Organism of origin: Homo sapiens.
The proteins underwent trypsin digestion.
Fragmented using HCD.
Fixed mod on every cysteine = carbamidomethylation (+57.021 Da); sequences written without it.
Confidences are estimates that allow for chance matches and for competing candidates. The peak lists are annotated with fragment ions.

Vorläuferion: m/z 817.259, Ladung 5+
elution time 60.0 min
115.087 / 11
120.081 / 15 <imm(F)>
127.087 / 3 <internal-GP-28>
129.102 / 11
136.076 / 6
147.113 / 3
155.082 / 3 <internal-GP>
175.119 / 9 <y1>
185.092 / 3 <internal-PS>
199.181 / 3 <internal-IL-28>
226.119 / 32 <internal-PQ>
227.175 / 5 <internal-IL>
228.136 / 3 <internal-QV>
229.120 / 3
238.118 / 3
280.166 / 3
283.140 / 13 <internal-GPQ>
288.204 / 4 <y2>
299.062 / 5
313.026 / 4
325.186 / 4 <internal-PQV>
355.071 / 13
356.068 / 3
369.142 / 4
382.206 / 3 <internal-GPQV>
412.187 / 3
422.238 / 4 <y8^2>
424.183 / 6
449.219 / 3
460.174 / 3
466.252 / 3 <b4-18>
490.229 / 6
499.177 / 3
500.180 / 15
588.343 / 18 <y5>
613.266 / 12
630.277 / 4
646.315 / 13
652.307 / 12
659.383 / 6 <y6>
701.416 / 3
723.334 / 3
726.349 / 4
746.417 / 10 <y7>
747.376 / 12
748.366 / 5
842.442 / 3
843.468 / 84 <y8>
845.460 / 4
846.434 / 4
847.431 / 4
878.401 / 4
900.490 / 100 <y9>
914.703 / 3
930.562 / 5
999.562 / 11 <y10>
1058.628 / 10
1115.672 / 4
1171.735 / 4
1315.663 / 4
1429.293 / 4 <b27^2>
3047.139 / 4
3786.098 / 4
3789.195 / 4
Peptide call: AFKHPSIRNPVSLVVTRLVILGSGEEGPQVGPSAAQTLR selected as M+1
Match confidence: 0.40
Lower-ranked matches: AFKHPSIRN[Deamidated]PVSLVVTRLVILGSGEEGPQVGPSAAQTLR (0.20)
Observed mass: 4081.259 Da (M+1 peak)